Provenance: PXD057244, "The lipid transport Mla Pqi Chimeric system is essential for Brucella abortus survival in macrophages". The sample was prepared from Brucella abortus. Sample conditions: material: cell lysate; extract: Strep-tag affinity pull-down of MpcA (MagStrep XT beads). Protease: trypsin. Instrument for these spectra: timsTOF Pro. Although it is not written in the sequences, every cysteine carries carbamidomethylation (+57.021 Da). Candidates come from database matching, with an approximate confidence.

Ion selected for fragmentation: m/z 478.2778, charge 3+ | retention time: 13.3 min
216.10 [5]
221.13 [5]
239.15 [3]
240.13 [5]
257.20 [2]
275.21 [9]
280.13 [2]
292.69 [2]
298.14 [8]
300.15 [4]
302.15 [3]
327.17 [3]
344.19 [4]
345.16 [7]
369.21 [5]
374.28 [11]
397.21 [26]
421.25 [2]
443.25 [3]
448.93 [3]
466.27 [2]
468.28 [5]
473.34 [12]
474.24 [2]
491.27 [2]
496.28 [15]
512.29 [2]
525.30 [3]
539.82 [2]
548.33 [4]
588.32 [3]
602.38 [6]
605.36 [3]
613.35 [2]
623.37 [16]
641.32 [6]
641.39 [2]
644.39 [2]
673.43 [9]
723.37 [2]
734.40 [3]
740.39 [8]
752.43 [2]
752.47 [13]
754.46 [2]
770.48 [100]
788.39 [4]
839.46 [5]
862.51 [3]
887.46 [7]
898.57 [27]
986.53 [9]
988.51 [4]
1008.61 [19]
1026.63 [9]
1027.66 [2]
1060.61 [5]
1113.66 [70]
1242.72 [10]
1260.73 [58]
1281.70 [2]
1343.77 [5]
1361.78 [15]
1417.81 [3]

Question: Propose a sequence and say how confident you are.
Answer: ATFSQKPAEVVKK, probability 99%

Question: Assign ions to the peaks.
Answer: 770.48 y7 | 1113.66 y10 | 1260.73 y11 | 898.57 y8 | 397.21 internal PAEV | 1008.61 y9-H2O | 496.28 internal PAEVV | 1361.78 y12 | 752.47 y7-H2O | 473.34 y4 | 374.28 y3 | 1242.72 y11-H2O | 275.21 y2 | 1026.63 y9 | 673.43 y6 | 298.14 internal PAE | 602.38 y5 | 216.10 internal SQ | 1343.77 y12-H2O | 548.33 y10-H2O(2+) | 300.15 internal AEV | 344.19 internal SQK | 302.15 b3-H2O | 491.27 internal FSQK | 257.20 y2-H2O | 280.13 internal PAE-H2O | 292.69 y5-H2O(2+)

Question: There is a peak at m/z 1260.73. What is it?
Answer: The identity of the m/z 1260.73 peak is y11: the last 11 residues (FSQKPAEVVKK), charge 1+.

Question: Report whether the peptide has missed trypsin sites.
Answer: After K12; 1 in total.

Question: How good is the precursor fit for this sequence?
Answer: The computed m/z is 478.2768; the error is therefore +2.1 ppm.

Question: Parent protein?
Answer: Large ribosomal subunit protein uL13 (rplM, Q57DW1), residues 2 to 14.